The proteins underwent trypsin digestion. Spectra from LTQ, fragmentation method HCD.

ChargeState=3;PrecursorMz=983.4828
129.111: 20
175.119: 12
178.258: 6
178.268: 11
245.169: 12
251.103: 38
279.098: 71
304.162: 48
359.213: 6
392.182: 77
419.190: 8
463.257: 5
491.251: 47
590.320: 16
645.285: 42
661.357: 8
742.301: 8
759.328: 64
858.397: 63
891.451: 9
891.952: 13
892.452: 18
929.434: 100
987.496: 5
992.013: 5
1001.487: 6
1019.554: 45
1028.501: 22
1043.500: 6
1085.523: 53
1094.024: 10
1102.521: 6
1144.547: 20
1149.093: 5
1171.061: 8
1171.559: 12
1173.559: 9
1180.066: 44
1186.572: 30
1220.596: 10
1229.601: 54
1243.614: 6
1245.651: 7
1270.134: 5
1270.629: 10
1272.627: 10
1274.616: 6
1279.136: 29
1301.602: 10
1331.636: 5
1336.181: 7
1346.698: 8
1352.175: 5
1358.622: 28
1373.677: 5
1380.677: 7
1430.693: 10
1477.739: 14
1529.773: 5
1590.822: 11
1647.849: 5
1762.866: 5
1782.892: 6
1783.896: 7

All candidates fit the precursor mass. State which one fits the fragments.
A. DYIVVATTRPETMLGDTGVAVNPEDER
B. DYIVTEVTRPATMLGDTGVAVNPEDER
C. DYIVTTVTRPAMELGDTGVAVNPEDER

Answer: A (DYIVVATTRPETMLGDTGVAVNPEDER). Matched fragment ions of the b and y series: 30 for A, 23 for B and 21 for C.

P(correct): 0.99
Fragment annotation:
929.434: y8+
392.182: b3+
279.098: b2+
759.328: y6+
858.397: y7+
1229.601: y23++
1085.523: y10+
304.162: y2+
491.251: b4+
1019.554: b9+
1180.066: y22++
645.285: y5+
251.103: a2+
1186.572: y11+
1279.136: y24++
1358.622: y13+
1028.501: y9+
1144.547: y21++
590.320: b5+
1477.739: b13+
1171.559: y22-NH3++
175.119: y1+
1590.822: b14+
1220.596: y23-H2O++
1301.602: y12+
1094.024: y20++
1270.629: y24-NH3++
1346.698: b12+
742.301: y6-NH3+
661.357: b6+
1171.061: y22-H2O++
419.190: y3+
1245.651: b11+
1043.500: y19++
1270.134: y24-H2O++
1762.866: b16+
1647.849: b15+
463.257: a4+